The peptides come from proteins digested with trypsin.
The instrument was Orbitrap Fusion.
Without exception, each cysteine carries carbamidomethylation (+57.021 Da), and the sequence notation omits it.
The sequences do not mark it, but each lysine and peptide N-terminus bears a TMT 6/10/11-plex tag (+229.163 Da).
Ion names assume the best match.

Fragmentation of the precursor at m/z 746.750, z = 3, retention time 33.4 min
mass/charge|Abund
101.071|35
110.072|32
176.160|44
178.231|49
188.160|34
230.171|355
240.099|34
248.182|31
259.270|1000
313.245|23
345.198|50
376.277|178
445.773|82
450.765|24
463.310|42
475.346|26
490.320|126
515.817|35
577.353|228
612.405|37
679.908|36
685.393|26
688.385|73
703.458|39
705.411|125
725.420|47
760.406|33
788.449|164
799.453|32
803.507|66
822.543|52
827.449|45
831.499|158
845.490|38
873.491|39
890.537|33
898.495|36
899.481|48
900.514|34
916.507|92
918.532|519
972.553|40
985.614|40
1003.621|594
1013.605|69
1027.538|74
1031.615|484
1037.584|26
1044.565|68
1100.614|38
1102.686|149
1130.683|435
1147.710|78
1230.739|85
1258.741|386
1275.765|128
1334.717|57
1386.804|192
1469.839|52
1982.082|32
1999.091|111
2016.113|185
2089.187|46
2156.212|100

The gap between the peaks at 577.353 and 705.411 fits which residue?
The observed gap, 128.058, agrees with the residue mass of glutamine (Q), 128.059.

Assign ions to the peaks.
{"101.071": "immonium Q", "230.171": "whole tag", "345.198": "b1", "376.277": "y1", "450.765": "b4-18^2", "490.320": "y2", "577.353": "y3", "685.393": "b8-17^2", "688.385": "y4-17", "705.411": "y4", "725.420": "p-64^3", "788.449": "y5-64", "803.507": "a3", "831.499": "b3", "890.537": "a4", "900.514": "b4-18", "916.507": "y6-64", "918.532": "b4", "1003.621": "a5", "1013.605": "b5-18", "1031.615": "b5", "1044.565": "y7-64", "1102.686": "a6", "1130.683": "b6", "1258.741": "b7", "1386.804": "b8", "1469.839": "b9-64"}

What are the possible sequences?
* DKESIVQQM[Oxidation]QSNK 0.99

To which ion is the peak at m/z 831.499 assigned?
The peak at m/z 831.499 belongs to b3, i.e. the first 3 residues (DKE), charge 1+.

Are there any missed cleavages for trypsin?
Missed cleavages: 1; C-terminal to K2.

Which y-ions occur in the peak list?
y1, y2, y3 and y4.

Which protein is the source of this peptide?
UDP-N-acetylenolpyruvoylglucosamine reductase (murB, P18579), residues 197 to 209.